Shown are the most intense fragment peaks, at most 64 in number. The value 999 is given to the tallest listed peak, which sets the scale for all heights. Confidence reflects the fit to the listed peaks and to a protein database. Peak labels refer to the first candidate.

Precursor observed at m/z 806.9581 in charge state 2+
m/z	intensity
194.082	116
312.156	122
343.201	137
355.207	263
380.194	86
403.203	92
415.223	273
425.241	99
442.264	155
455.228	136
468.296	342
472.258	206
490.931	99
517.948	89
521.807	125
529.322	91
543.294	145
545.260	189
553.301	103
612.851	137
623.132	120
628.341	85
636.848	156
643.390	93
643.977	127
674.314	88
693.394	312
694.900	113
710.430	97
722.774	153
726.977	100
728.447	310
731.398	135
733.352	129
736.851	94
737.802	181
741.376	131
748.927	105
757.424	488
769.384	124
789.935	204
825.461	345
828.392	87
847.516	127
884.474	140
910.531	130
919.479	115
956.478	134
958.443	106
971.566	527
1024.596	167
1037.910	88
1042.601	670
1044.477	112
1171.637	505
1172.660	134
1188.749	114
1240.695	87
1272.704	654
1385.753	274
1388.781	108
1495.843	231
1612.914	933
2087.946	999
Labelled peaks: 355.21 y3 | 425.24 b4-NH3 | 442.26 b4 | 468.30 y4 | 521.81 y10(2+) | 553.30 b5-H2O | 628.34 y12-NH3(2+) | 636.85 y12(2+) | 693.39 y13(2+) | 728.45 y6 | 757.42 y14(2+) | 769.38 b8-NH3 | 971.57 y9 | 1024.60 y10-H2O | 1042.60 y10 | 1171.64 y11 | 1240.70 b12-H2O | 1272.70 y12 | 1385.75 y13 | 1495.84 y14-H2O | 1612.91 parent
Hits:
1) VQLTEAGSVFLIHAK - 99%
Modifications: none; Formula: C74H121N19O21; Calculated mass: 1611.8984 Da; Error: +2.0 ppm; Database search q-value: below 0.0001; Residues whose order the peaks leave open: G7-V9, F10-L11, H13-K15

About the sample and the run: The sample under study is from Flavobacterium johnsoniae. Cleaved with trypsin. Instrument of acquisition: timsTOF Pro.